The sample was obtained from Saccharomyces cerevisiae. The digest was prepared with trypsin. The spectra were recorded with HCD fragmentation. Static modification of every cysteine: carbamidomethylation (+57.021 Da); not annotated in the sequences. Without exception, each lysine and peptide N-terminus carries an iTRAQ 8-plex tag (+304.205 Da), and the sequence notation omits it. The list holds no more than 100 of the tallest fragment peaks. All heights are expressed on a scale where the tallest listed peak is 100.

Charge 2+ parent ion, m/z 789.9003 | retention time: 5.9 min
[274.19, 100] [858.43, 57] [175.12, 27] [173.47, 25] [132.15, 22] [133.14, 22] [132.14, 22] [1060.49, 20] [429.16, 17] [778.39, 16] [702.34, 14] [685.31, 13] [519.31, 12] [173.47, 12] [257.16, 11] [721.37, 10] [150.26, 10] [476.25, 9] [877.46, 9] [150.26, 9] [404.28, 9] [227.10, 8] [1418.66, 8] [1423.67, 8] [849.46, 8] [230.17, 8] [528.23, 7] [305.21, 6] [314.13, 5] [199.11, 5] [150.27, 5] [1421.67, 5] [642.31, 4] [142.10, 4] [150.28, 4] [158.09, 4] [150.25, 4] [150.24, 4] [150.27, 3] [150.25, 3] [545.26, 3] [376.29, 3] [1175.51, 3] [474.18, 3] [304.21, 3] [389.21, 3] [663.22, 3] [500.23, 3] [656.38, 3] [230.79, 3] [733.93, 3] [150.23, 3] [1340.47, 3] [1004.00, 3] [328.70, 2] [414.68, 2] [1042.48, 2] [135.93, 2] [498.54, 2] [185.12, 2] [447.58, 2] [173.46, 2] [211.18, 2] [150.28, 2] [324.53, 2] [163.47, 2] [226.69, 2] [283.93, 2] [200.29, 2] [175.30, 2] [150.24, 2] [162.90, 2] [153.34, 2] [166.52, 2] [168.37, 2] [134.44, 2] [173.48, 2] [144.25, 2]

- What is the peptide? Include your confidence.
  VDSDGVPESDVR (confidence 99%)

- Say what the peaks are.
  [(158.09, "y1-NH3"), (175.12, "y1"), (199.11, "internal PE-CO"), (227.10, "internal PE"), (257.16, "y2-NH3"), (274.19, "y2"), (305.21, "tag ion"), (314.13, "internal PES"), (376.29, "a1"), (389.21, "y3"), (404.28, "b1"), (429.16, "internal PESD"), (476.25, "y4"), (519.31, "b2"), (528.23, "internal PESDV"), (685.31, "y6-NH3"), (702.34, "y6"), (721.37, "b4"), (778.39, "b5"), (849.46, "a6"), (858.43, "y8"), (877.46, "b6"), (1042.48, "y10-H2O"), (1060.49, "y10"), (1175.51, "y11")]

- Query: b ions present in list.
  b1, b2, b4, b5 and b6.

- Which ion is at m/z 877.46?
  The ion observed at m/z 877.46 is b6. It represents the first 6 residues (VDSDGV), charge 1+.

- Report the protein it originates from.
  Peptidyl-prolyl cis-trans isomerase CYP7 (CPR7, P47103), residues 179 to 190.

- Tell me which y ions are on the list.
  y1, y2, y3, y4, y6, y8, y10 and y11.